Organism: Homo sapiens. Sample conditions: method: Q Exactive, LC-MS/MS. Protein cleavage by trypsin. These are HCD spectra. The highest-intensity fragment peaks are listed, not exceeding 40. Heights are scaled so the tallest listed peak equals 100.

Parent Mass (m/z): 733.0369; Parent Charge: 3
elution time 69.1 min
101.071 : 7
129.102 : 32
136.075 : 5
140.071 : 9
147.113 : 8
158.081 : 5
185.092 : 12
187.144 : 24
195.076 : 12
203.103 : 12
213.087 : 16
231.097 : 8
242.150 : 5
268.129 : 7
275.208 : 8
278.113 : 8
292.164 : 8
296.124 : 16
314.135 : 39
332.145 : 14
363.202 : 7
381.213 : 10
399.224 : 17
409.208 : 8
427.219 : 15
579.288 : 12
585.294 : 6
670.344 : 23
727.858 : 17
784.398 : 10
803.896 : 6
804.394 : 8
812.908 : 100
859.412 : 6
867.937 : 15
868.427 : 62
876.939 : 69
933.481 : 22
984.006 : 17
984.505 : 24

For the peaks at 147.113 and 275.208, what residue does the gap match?
That is a gap of 128.095, so it matches lysine (K) (residue mass 128.095).

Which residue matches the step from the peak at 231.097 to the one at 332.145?
The residue matching the gap of 101.048 is threonine (T), residue mass 101.048.

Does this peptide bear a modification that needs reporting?
Yes, it is modified: carbamidomethylation on C14.

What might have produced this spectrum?
ETTIQGLDGLSERC(cam)AQYKK, 0.99

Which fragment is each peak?
Imm-Q	101.071
y1-18	129.102
Imm-Y	136.075
y1	147.113
a2	203.103
b2-18	213.087
b2	231.097
internal IQ	242.150
y2	275.208
internal YK	292.164
b3-18	314.135
b3	332.145
internal LDGL	399.224
b4-18	427.219
y9(2+)	585.294
y11(2+)	670.344
y12(2+)	727.858
y13(2+)	784.398
y14-17(2+)	804.394
y14(2+)	812.908
y15-18(2+)	867.937
y15-17(2+)	868.427
y15(2+)	876.939
y16(2+)	933.481
y17(2+)	984.006
y17(2+)+i	984.505

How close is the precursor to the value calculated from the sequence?
Against the calculated m/z of 733.0354, the error is +2.0 ppm.

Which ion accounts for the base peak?
The signal at m/z 812.908 is annotated y14(2+): the last 14 residues (GLDGLSERCAQYKK), charge 2+.

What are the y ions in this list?
y1, y2, y9, y11, y12, y13, y14, y15, y16 and y17.